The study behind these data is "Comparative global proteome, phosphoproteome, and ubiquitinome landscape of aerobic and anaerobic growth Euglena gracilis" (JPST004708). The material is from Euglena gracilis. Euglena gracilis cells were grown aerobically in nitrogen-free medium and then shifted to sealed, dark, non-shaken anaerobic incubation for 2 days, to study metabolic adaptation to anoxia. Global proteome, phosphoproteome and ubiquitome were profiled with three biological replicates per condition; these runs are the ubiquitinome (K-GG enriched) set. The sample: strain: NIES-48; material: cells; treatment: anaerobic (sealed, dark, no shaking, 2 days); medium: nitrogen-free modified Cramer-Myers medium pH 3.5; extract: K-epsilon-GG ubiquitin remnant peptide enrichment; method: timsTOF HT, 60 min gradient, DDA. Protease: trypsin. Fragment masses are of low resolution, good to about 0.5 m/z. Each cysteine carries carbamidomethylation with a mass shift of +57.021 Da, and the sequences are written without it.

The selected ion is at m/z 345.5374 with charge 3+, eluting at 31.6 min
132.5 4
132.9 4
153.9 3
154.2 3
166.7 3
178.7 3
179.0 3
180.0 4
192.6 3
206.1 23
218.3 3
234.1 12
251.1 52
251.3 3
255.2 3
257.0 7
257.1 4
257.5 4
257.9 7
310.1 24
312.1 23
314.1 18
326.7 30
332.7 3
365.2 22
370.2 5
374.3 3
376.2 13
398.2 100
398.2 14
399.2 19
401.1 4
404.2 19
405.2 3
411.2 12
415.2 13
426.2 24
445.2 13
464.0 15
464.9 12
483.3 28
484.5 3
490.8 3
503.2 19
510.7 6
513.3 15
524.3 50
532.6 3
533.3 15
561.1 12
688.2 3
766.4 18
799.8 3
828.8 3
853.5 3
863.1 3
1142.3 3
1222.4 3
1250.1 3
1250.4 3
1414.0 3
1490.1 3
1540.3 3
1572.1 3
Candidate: IHFILTYK, 98%
Bond coverage: 6 of 7 | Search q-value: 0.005 | From protein: Calreticulin (Q9ZNY3) | Residues: 140-147 | Order not fixed by the main ion series: I1-H2
Assigned peaks:
| m/z | ion |
|---|---|
| 206.1 | y3++ |
| 234.1 | b2-NH3 |
| 251.1 | b2 |
| 310.1 | y2 |
| 370.2 | a3 |
| 398.2 | b3 |
| 411.2 | y3 |
| 445.2 | b7++ |
| 483.3 | a4 |
| 524.3 | y4 |
| 766.4 | y6-H2O |